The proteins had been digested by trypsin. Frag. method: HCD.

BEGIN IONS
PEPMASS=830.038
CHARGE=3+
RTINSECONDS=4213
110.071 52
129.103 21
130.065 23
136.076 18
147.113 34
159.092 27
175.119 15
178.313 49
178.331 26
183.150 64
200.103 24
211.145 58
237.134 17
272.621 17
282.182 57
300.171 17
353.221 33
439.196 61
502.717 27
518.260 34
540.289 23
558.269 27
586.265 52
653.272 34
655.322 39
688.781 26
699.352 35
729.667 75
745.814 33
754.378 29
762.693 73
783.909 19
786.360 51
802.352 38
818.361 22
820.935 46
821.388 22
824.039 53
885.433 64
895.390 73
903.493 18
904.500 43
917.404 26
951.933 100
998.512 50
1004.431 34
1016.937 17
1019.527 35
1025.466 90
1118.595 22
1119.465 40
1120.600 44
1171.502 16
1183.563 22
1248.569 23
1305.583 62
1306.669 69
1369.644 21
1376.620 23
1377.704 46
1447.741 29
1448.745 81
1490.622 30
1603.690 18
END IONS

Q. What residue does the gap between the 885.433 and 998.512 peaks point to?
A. The peaks are 113.079 apart, matching leucine or isoleucine (L/I) with residue mass 113.084.

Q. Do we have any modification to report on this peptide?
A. None.

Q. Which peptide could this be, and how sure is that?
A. SDVHFLWLNAGEDSMMHNQEK - very high

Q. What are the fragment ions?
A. 951.933 -> y16++, 1025.466 -> y17++, 729.667 -> y18+++, 895.390 -> y15++, 762.693 -> y19+++, 885.433 -> b7, 439.196 -> b4, 824.039 -> parent-H2O+++, 110.071 -> Imm-H, 586.265 -> b5, 786.360 -> y6, 998.512 -> b8, 1119.465 -> y9, 655.322 -> y5, 802.352 -> y14++, 699.352 -> b6, 653.272 -> y11++, 1004.431 -> y8, 518.260 -> y4, 147.113 -> y1, 745.814 -> y13++, 1490.622 -> y13, 159.092 -> Imm-W, 558.269 -> a5, 502.717 -> y8++, 688.781 -> y12++, 917.404 -> y7, 1369.644 -> b12, 129.103 -> y1-H2O, 1603.690 -> y14, 1016.937 -> y17-NH3++, 300.171 -> int. LW, 237.134 -> int. VH, 1171.502 -> b20++